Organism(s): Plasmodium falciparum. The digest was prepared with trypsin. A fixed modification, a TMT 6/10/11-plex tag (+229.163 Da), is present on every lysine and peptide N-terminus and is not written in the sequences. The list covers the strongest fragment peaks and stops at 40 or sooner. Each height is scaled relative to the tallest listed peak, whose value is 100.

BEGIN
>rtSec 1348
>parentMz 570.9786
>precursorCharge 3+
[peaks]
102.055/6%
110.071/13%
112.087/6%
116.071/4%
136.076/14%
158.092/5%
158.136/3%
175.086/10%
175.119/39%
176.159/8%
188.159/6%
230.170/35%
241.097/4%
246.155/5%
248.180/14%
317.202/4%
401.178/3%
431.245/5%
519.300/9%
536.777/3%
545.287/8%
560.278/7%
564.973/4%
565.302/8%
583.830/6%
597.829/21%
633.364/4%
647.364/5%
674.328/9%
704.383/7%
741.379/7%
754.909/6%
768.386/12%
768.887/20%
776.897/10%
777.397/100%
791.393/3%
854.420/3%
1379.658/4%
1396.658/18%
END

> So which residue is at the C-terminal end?
It is arginine (R).

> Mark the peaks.
175.12 y1 +R; 519.30 y6++; 317.20 b1 +S; 431.25 b2 +N; 545.29 b3 +N; 674.33 b4 +E; 597.83 b6++ +YK; 647.36 b7++ +V; 704.38 b8++ +N; 158.09 y1-NH3; 401.18 y3-NH3; 564.97 parent-H2O+++; 565.30 parent-NH3+++; 102.06 imm(E); 112.09 imm(R-NH3); 136.08 imm(Y); 230.17 tag ion

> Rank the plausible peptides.
SNNEYKVNER
Assignment confidence: 0.99

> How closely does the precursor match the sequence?
Referenced to the computed m/z of 570.9774, the error is +2.2 ppm.